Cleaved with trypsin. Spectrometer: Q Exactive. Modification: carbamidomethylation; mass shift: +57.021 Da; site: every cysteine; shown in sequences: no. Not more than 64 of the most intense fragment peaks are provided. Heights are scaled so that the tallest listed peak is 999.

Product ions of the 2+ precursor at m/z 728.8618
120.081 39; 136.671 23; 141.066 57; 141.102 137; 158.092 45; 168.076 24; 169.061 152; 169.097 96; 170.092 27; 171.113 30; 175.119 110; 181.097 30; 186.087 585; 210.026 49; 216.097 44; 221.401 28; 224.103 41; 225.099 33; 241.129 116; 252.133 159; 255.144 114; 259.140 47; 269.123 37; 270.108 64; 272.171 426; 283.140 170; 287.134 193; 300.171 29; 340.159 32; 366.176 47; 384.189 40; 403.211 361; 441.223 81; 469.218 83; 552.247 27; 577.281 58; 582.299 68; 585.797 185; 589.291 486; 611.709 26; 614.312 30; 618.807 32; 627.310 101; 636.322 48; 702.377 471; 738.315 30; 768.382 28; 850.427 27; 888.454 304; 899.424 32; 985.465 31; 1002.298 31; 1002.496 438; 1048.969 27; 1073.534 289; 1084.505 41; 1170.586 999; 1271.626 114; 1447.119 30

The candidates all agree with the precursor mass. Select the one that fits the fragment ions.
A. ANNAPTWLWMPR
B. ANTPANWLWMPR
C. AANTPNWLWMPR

(B)
Matched b and y ions per candidate: 9 for A, 15 for B and 7 for C.

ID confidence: 0.99
Ions assigned: int PA-CO = 141.10, a2 = 158.09, b2-H2O = 168.08, b2-NH3 = 169.06, int PA = 169.10, y1 = 175.12, b2 = 186.09, int NT = 216.10, y2-NH3 = 255.14, a3 = 259.14, b3-H2O = 269.12, b3-NH3 = 270.11, y2 = 272.17, int PAN = 283.14, b3 = 287.13, int WL = 300.17, b4-H2O = 366.18, b4 = 384.19, y3 = 403.21, int PANW = 469.22, y9-NH3++ = 577.28, int PANWL = 582.30, y9++ = 585.80, y4 = 589.29, y10-H2O++ = 627.31, y10++ = 636.32, y5 = 702.38, b7-NH3 = 738.32, int PANWLW = 768.38, b8-H2O = 850.43, y6 = 888.45, y7-NH3 = 985.47, y7 = 1002.50, y8 = 1073.53, y9 = 1170.59, y10 = 1271.63